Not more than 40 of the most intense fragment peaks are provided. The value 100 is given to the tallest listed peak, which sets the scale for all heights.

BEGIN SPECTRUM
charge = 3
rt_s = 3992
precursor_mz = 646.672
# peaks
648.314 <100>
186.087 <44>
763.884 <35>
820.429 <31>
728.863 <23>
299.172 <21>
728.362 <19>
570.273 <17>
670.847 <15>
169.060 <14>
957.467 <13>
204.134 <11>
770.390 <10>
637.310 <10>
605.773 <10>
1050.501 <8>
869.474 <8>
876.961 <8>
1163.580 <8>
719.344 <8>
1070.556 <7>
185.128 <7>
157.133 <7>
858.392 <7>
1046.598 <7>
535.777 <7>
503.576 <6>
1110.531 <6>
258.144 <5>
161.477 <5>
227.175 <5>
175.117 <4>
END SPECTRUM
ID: GQIIADGHSTDRGELALGK
Reliability: 0.90
Chemical formula: C81H136N26O29; Calculated monoisotopic mass: 1936.9967 Da; Source protein: DNA-directed RNA polymerase subunit beta (rpoB, O67762); Organism: Aquifex aeolicus; Precursor neutral mass: 1936.994 Da; Order not shown by the fragments: G1-Q2, G7-E14, L15-L17, G18-K19
Fragment assignments: 204.134 y2 +GK | 670.847 y13++ | 728.362 y14++ +D | 763.884 y15++ +A | 820.429 y16++ +I | 876.961 y17++ +I | 186.087 b2 +GQ | 299.172 b3 +I | 719.344 b14++ | 169.060 b2-NH3 | 157.133 IA-CO internal | 185.128 IA internal | 227.175 II internal | 728.863 y14++ 13C

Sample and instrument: The material is from Aquifex aeolicus. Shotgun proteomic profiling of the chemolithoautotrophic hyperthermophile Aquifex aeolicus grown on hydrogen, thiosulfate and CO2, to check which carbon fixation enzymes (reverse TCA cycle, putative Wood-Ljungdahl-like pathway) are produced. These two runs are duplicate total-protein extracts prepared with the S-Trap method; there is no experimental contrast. Conditions of this sample: strain: VF5; material: cells; medium: SME mineral medium with H2/CO2 and thiosulfate; time: late exponential phase; extract: soluble fraction. Protein cleavage by trypsin. Instrument used: Q Exactive. Fragmentation used: HCD.